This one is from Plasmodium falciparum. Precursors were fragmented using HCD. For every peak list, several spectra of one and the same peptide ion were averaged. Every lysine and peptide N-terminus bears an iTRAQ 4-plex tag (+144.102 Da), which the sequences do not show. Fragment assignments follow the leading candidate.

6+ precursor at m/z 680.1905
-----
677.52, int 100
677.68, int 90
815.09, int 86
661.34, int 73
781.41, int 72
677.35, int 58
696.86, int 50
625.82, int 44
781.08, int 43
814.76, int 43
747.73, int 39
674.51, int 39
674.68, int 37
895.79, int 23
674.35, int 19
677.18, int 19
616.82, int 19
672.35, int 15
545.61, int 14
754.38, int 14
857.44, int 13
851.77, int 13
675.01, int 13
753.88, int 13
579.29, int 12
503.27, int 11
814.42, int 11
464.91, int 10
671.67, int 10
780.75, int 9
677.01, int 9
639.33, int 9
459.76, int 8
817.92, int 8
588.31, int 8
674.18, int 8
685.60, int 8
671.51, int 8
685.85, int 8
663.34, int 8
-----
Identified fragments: {"677.52": "precursor-NH3^6 M+1", "677.68": "precursor-NH3^6 M+2", "815.09": "y17+++ M+1", "661.34": "b11++", "781.41": "y16+++ M+1", "677.35": "precursor-NH3^6", "696.86": "b12++", "625.82": "b10++", "781.08": "y16+++", "814.76": "y17+++", "677.18": "precursor-H2O^6", "616.82": "b10-H2O++", "754.38": "b13++ M+1", "857.44": "y18+++", "753.88": "b13++", "503.27": "b7++", "459.76": "b6++", "817.92": "b14++", "588.31": "b9-H2O++"}
Candidate: KEEATASTSGAANQTTGTDADKTDKNDKNNK (90%)
PTMs: only the fixed ones
Theoretical neutral mass: 4075.0996 Da
Backbone bonds with an ion: 8 of 30
Residues the ladder does not order: K1-A6, T8-G10, T16-K31